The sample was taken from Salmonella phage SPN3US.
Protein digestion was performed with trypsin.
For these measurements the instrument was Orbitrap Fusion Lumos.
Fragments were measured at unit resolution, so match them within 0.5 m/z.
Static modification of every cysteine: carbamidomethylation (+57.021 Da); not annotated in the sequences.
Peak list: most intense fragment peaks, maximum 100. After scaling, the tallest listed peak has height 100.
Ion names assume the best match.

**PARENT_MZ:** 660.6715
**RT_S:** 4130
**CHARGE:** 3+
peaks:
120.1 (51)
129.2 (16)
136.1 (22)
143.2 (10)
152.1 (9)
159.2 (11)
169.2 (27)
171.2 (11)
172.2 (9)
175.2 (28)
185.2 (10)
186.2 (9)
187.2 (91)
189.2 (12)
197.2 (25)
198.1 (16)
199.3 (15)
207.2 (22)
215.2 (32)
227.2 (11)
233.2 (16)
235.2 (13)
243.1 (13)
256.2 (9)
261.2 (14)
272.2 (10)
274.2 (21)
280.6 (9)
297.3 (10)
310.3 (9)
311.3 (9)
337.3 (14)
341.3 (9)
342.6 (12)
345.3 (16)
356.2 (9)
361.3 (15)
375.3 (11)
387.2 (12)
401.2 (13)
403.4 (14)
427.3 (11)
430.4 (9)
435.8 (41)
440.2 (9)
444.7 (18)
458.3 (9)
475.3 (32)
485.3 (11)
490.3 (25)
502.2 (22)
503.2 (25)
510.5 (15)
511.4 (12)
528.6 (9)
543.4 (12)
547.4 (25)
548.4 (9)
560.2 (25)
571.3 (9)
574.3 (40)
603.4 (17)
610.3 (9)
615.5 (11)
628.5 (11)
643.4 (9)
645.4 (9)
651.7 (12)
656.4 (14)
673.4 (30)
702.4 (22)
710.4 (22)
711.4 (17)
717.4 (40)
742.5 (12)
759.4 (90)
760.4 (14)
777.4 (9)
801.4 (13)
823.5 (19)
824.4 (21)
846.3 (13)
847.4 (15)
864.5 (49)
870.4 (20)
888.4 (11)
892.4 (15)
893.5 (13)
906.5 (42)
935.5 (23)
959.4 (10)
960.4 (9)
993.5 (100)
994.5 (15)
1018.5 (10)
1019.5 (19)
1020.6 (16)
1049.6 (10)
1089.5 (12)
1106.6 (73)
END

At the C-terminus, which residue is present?
Residue: arginine (R).

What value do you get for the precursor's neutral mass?
That works out to 1978.993 Da: (m/z − 1.00728) × 3.

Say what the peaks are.
y9+: 993.5
y7+: 759.4
imm(F): 120.1
y8+: 906.5
y5+: 574.3
y4+: 475.3
b6+: 673.4
y1+: 175.2
b5+: 560.2
b4+: 503.2
y6+: 702.4
y2+: 274.2
b8-H2O+: 870.4
y3+: 361.3
y9+ isotope: 994.5
b2+: 261.2
y7+ isotope: 760.4
b2-H2O+: 243.1
b7+: 801.4
b8+: 888.4
a6+ or y12-H2O++: 645.4
y2-H2O+: 256.2
y4-NH3+: 458.3

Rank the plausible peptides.
M(ox)LNQGLQSVSFGQVNSVR
Reliability: near certain, 99%